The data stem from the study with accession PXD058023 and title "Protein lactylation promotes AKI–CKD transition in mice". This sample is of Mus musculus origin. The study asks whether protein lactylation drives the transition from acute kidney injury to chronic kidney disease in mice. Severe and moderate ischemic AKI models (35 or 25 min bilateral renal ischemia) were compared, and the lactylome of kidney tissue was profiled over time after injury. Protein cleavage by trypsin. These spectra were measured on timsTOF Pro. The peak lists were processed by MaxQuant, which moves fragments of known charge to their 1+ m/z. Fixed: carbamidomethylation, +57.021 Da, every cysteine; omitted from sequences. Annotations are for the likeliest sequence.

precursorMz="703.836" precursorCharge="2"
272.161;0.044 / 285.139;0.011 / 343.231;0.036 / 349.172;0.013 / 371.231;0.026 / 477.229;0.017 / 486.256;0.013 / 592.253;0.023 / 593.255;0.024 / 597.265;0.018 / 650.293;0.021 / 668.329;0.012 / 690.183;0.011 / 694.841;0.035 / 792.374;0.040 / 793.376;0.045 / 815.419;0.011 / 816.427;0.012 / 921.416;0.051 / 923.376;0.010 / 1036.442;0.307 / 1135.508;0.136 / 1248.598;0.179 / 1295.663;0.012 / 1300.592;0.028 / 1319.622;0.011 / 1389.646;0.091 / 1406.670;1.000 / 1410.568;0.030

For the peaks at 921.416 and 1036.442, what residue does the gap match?
It works out to 115.026, which fits aspartate (D) (residue mass 115.027).

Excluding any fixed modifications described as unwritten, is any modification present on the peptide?
Yes, namely lactylation on K7.

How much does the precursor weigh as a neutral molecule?
The neutral mass is 1405.657 Da, from (m/z − 1.00728) × 2.

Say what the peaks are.
  1406.67 parent
  1036.44 y8
  1248.60 y10
  1135.51 y9
  921.42 y7
  272.16 b3
  792.37 y6
  343.23 a4
  371.23 b4
  592.25 y5
  477.23 y4
  486.26 b5
  349.17 y3
  815.42 b7
  1319.62 y11

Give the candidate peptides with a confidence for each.
SALVDEK(lac)DQDSK
Match confidence: high, 90%

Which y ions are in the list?
y3, y4, y5, y6, y7, y8, y9, y10 and y11.

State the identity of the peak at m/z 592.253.
The ion y5 accounts for m/z 592.253: the last 5 residues (DQDSK), charge 1+.